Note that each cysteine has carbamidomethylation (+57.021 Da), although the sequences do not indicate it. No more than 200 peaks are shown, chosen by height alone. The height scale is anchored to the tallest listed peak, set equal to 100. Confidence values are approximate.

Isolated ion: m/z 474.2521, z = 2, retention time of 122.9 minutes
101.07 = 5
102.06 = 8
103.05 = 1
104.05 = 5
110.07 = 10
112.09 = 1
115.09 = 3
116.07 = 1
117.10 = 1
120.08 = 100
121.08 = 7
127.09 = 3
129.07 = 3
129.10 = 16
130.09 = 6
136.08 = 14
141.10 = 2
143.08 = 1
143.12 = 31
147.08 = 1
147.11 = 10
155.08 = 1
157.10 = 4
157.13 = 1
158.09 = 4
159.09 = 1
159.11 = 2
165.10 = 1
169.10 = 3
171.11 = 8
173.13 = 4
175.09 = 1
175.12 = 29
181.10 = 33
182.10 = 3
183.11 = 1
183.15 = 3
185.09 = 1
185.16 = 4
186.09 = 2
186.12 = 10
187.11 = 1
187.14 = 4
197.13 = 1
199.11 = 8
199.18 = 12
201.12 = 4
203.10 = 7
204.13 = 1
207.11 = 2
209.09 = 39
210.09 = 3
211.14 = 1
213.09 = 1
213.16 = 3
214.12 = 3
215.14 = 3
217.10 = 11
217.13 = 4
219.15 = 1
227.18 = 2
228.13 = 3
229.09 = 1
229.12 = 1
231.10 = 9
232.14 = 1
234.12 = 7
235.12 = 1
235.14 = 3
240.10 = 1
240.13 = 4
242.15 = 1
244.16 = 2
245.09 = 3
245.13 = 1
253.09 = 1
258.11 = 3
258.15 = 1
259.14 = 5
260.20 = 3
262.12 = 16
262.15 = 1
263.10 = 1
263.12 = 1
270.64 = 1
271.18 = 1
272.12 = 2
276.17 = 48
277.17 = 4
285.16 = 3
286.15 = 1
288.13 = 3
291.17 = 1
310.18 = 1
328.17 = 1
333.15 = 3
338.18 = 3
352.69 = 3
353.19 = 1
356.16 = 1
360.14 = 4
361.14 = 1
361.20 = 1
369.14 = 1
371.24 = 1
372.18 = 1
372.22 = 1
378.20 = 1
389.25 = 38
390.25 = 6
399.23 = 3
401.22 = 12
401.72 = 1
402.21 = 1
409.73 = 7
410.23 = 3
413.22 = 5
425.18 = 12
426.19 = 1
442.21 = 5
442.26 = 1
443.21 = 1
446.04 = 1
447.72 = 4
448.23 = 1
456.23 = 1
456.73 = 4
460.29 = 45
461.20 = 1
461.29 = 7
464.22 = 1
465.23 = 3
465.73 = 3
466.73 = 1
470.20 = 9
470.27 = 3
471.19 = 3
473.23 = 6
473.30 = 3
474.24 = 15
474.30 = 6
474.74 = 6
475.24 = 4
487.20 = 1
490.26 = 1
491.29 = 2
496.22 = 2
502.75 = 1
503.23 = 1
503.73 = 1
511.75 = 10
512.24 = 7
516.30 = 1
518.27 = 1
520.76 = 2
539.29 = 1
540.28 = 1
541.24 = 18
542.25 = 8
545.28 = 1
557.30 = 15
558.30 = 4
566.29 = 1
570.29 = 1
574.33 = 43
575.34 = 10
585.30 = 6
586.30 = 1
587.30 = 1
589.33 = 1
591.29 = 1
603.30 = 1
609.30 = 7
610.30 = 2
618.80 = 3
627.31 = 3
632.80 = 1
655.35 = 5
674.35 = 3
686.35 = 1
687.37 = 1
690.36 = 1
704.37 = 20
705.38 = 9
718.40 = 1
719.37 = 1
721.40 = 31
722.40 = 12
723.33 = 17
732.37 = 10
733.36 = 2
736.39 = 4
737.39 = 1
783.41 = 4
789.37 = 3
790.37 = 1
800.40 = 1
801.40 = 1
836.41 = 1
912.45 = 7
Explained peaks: 175.12: y1; 276.17: y2; 389.25: y3; 460.29: y4; 574.33: y5; 721.40: y6; 361.20: y6++; 409.73: y7++; 158.09: y1-NH3; 258.15: y2-H2O; 259.14: y2-NH3; 371.24: y3-H2O; 372.22: y3-NH3; 557.30: y5-NH3; 704.37: y6-NH3; 352.69: y6-NH3++; 401.22: y7-NH3++; 209.09: b2-H2O; 356.16: b3-H2O; 470.20: b4-H2O; 471.19: b4-NH3; 541.24: b5-H2O; 102.06: a1; 199.11: a2; 186.09: int. NA; 187.14: int. LT-CO; 197.13: int. LT-H2O; 215.14: int. LT; 217.13: int. PF-CO; 234.12: int. FN-CO; 245.13: int. PF; 262.12: int. FN; 333.15: int. FNA; 112.09: imm. R-NH3; 120.08: imm. F; 121.08: imm. F M+1; 210.09: b2-H2O M+1; 263.12: int. FN M+1; 277.17: y2 M+1; 353.19: y6-NH3++ M+1; 390.25: y3 M+1; 401.72: y7-NH3++ M+1; 410.23: y7++ M+1; 461.29: y4 M+1; 558.30: y5-NH3 M+1; 575.34: y5 M+1; 705.38: y6-NH3 M+1; 722.40: y6 M+1
Candidates:
#1 EPFNALTR	99%
Modified residues: none | Error: +2.5 ppm | Stretches of unproven order: none

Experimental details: Biological source: Homo sapiens. Sample details: material: primary fallopian tube epithelial cells. Fragmentation: HCD.